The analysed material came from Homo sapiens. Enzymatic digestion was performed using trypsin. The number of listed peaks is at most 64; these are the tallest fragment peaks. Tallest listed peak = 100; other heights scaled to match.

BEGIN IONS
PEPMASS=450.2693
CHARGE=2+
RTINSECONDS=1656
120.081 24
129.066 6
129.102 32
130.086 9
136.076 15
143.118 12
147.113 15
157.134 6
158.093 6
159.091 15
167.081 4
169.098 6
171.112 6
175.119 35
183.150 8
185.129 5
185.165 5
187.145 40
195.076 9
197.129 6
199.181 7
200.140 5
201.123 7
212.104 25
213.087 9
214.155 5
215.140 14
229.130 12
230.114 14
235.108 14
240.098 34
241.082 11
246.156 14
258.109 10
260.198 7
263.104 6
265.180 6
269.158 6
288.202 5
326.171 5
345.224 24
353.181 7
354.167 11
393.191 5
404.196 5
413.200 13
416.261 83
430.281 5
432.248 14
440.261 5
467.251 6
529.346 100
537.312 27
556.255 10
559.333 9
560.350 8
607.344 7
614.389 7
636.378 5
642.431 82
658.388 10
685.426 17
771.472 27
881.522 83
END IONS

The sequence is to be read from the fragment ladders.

The neutral mass calculated from the precursor m/z 450.2693 and charge 2+ is 898.524 Da.

y ions, from the C-terminus, starting at water plus a proton (19.018):
y1 175.119: +156.101 = R
y2 246.156: +71.037 = A
y3 345.224: +99.068 = V
y4 416.261: +71.037 = A
y5 529.346: +113.085 = L/I
y6 642.431: +113.085 = L/I
y7 771.472: +129.041 = E
From the last y ion to the whole peptide (MH+): 128.06 = Q

Answer: the peptide is QEILAVAR, with calculated mass 898.524 Da. Note that the steps do not separate L from I.

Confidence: 99%
Fragment matches: 175.119 is y1 +R, 246.156 is y2 +A, 345.224 is y3 +V, 416.261 is y4 +A, 529.346 is y5 +L, 265.180 is y5^2, 642.431 is y6 +I, 771.472 is y7 +E, 258.109 is b2 +QE, 158.093 is y1-NH3, 229.130 is y2-NH3, 240.098 is b2-H2O, 241.082 is b2-NH3, 353.181 is b3-H2O, 354.167 is b3-NH3, 467.251 is b4-NH3, 636.378 is b6-H2O, 230.114 is a2, 143.118 is internal-AV-CO, 157.134 is internal-LA-CO, 171.112 is internal-AV, 185.129 is internal-LA